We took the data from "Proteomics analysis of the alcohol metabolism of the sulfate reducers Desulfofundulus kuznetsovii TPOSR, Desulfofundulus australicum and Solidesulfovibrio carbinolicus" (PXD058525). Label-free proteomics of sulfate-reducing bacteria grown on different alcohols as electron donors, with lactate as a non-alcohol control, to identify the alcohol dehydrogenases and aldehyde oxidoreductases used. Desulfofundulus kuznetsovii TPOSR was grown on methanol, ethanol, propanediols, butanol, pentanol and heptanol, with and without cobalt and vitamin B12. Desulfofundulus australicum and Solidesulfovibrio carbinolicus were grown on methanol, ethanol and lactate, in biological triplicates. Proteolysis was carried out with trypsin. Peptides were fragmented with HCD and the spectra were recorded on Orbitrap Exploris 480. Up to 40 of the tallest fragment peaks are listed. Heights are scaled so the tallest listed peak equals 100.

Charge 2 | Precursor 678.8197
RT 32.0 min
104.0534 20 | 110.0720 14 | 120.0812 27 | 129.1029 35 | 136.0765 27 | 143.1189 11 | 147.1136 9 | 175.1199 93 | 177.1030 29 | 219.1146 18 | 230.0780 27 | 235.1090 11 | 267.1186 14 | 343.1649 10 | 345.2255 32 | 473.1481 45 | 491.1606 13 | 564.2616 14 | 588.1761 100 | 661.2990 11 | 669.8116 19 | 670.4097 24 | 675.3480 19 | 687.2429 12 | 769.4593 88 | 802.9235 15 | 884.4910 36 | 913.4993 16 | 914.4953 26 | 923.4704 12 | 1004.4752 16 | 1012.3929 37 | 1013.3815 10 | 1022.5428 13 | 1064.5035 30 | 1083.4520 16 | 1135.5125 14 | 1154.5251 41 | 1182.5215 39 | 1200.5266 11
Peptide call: GFMDDVPVEAVR + a sodium ion in place of a proton (+21.982 Da) (site open)
Assignment confidence: probable, 90%
Runners-up: n/a
Protein: ATP synthase subunit alpha (atpA, A0A4P6HP40)
Annotation:
104.0534 20 "imm M" | 110.0720 14 "n/a" | 120.0812 27 "imm F" | 129.1029 35 "n/a" | 136.0765 27 "n/a" | 143.1189 11 "n/a" | 147.1136 9 "n/a" | 175.1199 93 "y1" | 177.1030 29 "a2" | 219.1146 18 "n/a" | 230.0780 27 "n/a" | 235.1090 11 "n/a" | 267.1186 14 "n/a" | 343.1649 10 "n/a" | 345.2255 32 "y3" | 473.1481 45 "b4" | 491.1606 13 "n/a" | 564.2616 14 "n/a" | 588.1761 100 "b5" | 661.2990 11 "n/a" | 669.8116 19 "precursor-18^2+" | 670.4097 24 "n/a" | 675.3480 19 "n/a" | 687.2429 12 "b6" | 769.4593 88 "y7" | 802.9235 15 "n/a" | 884.4910 36 "y8" | 913.4993 16 "n/a" | 914.4953 26 "n/a" | 923.4704 12 "n/a" | 1004.4752 16 "y9-17" | 1012.3929 37 "n/a" | 1013.3815 10 "n/a" | 1022.5428 13 "n/a" | 1064.5035 30 "n/a" | 1083.4520 16 "b10" | 1135.5125 14 "y10-17" | 1154.5251 41 "a11" | 1182.5215 39 "b11" | 1200.5266 11 "n/a"